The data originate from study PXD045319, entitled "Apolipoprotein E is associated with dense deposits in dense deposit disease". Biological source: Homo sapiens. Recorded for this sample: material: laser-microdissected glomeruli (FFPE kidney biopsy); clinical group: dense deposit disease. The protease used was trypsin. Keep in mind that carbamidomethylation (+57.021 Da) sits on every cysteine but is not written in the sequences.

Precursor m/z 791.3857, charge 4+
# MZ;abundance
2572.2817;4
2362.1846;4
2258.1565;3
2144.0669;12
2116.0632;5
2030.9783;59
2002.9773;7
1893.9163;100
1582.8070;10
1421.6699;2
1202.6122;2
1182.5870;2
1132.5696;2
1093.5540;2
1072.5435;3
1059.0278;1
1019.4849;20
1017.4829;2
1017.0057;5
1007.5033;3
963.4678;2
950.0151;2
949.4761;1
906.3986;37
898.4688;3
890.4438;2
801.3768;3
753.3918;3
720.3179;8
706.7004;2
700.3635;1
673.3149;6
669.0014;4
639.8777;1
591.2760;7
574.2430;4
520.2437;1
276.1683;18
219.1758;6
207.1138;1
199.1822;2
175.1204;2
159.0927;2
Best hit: RCEQVQPGYFRPFLDHLIWEAEDTR
Confidence: 0.99
Mods: only the fixed ones | Molecular formula: C142H208N40O41S | Share of listed intensity explained: 84% | Backbone bonds with an ion: 14 of 24 | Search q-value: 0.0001 | From protein: Laminin subunit beta-2 (LAMB2, P55268) | Protein positions: 551-575 | Observed mass: 3161.514 Da
Marked peaks: {"1893.9163": "b15", "2030.9783": "b16", "906.3986": "y7", "1019.4849": "y8", "276.1683": "y2", "2144.0669": "b17", "720.3179": "y6", "2002.9773": "a16", "591.2760": "y5", "673.3149": "b5", "2116.0632": "a17", "2362.1846": "y19", "2572.2817": "b20", "574.2430": "b4", "801.3768": "b6", "1072.5435": "b17(2+)", "1421.6699": "b11", "175.1204": "y1", "159.0927": "imm W", "1132.5696": "y9", "949.4761": "y15(2+)", "520.2437": "y4"}